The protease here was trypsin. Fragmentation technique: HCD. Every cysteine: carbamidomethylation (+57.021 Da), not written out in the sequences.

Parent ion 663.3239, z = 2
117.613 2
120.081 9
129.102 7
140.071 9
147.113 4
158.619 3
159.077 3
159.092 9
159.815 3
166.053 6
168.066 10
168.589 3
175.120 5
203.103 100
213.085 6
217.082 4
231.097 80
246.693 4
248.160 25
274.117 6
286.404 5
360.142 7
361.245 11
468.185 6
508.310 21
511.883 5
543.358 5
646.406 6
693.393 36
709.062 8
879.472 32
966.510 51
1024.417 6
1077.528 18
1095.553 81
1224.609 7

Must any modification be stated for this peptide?
Yes. On the peptide: deamidation on Q2.

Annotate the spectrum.
147.113 -> y1; 248.160 -> y2; 361.245 -> y3; 508.310 -> y4; 693.393 -> y6; 879.472 -> y7; 966.510 -> y8; 1095.553 -> y9; 1224.609 -> y10; 231.097 -> b2; 360.142 -> b3; 129.102 -> y1-H2O; 1077.528 -> y9-H2O; 213.085 -> b2-H2O; 203.103 -> a2; 217.082 -> internal-ES; 274.117 -> internal-SW; 120.081 -> imm. F; 159.092 -> imm. W

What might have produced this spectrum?
1. TQ[Deamidated]ESWNAFLTK	99%

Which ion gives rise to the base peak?
At m/z 203.103: a2, corresponding to the first 2 residues (TQ), charge 1+, minus CO.

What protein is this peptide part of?
Trafficking protein particle complex subunit 10 (TRAPPC10, P48553), residues 175 to 185.

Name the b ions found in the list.
b2 and b3.